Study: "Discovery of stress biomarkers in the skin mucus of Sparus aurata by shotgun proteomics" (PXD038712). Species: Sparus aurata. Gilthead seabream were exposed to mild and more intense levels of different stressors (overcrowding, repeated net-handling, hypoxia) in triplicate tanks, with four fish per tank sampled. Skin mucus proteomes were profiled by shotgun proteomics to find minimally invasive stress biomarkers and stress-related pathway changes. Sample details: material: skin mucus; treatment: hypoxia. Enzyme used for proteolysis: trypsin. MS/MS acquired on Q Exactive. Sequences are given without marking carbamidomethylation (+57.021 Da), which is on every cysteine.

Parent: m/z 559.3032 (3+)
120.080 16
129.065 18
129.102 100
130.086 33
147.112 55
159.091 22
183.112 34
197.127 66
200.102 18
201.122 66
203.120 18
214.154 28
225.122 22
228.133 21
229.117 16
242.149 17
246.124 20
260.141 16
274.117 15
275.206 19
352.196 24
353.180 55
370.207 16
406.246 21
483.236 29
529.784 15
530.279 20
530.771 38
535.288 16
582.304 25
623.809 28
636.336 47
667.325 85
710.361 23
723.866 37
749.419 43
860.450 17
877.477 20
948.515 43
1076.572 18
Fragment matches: 129.102 (y1-H2O) | 130.086 (y1-NH3) | 147.112 (y1) | 200.102 (QA internal) | 214.154 (a2) | 225.122 (b2-NH3) | 228.133 (VQ internal) | 242.149 (b2) | 260.141 (MK internal) | 275.206 (y2) | 352.196 (b3-H2O) | 353.180 (b3-NH3) | 370.207 (b3) | 406.246 (y3) | 483.236 (b4-H2O) | 529.784 (y9-H2O(2+)) | 530.279 (y9-NH3(2+)) | 535.288 (y4) | 582.304 (b5-H2O) | 636.336 (y5) | 710.361 (b6-H2O) | 749.419 (y6) | 860.450 (y7-NH3) | 877.477 (y7) | 948.515 (y8) | 1076.572 (y9)
Suggested sequence: QLQMVQAQLTEMKK (high, 99%)
Chemical formula: C71H126N20O22S2
Calculated mass: 1674.8797 Da
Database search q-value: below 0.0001
Source protein: Myosin-9 (MYH9, A0A671YF00)
Residues the ladder does not order: Q1-L2, M4-V5